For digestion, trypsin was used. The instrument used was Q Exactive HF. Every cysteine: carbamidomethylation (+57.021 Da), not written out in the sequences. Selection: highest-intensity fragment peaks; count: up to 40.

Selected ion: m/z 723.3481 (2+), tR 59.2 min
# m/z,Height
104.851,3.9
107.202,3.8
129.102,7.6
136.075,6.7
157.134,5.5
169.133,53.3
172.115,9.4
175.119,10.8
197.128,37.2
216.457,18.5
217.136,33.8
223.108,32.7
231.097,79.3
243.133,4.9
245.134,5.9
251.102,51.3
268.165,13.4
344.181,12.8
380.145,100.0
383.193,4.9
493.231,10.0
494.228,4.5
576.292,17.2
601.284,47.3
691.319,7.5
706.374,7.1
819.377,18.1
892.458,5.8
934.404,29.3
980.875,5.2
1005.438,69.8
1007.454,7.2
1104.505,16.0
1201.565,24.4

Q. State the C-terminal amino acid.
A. R (arginine).

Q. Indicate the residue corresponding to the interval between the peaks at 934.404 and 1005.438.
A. That is a gap of 71.034, so it matches alanine (A) (residue mass 71.037).

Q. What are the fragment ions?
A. 1005.438 y8, 601.284 y10²⁺, 217.136 a2, 934.404 y7, 1201.565 y10, 819.377 y6, 576.292 y4, 1104.505 y9, 268.165 internal PVA, 175.119 y1, 691.319 y5, 245.134 b2, 383.193 internal PVAD

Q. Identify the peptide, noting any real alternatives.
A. MLPVADQDQCIR
Assignment confidence: firm, 99%
Lower-ranked matches: none in contention

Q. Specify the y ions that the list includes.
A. y1, y4, y5, y6, y7, y8, y9 and y10.

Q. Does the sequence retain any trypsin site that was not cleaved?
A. The peptide contains none.

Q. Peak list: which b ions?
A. b2.

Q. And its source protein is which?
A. Haptoglobin (HP, P00738), residues 300 to 311.